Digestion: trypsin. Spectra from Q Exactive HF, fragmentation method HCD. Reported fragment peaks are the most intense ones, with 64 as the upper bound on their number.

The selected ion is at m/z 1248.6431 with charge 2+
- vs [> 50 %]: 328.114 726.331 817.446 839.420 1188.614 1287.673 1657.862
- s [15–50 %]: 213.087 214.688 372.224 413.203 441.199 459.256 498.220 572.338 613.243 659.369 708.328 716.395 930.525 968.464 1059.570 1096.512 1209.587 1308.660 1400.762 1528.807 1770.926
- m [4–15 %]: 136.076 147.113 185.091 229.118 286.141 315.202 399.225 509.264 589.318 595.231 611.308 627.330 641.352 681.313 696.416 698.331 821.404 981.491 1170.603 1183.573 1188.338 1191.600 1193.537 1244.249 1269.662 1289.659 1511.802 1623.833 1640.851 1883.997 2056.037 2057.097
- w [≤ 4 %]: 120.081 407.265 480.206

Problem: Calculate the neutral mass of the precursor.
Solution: Taking the proton mass 1.00728 off the m/z and then multiplying by 2 gives 2495.272 Da.

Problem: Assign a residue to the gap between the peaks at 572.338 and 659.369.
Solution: It works out to 87.031, which fits serine (S) (residue mass 87.032).

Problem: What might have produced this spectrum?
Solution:
#1 DPDIGDLLEQLVEEITGSLSGPAK (secure)

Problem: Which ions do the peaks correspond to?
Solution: b3 (328.114), y12 (1188.614), y13 (1287.673), b7 (726.331), y9 (817.446), b8 (839.420), y16 (1657.862), y14 (1400.762), y5 (459.256), y8 (716.395), y11 (1059.570), b9 (968.464), y10 (930.525), b5 (498.220), b6 (613.243), y15 (1528.807), y4 (372.224), b4 (441.199), b2 (213.087), y17 (1770.926), a4 (413.203), b10 (1096.512), b11 (1209.587), y6 (572.338), b7-18 (708.328), y7 (659.369), b12 (1308.660), y3 (315.202), y15-17 (1511.802), a7 (698.331), b6-18 (595.231), y1 (147.113), y13-18 (1269.662), y12-18 (1170.603), int(DIG) (286.141), y16-17 (1640.851), a2 (185.091), b11-18 (1191.600), b8-18 (821.404), y18 (1883.997), int(DI) (229.118), y7-18 (641.352), int(IGDL) (399.225), b5-18 (480.206)

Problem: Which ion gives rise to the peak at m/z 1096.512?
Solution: The peak at m/z 1096.512 belongs to b10, i.e. the first 10 residues (DPDIGDLLEQ), charge 1+.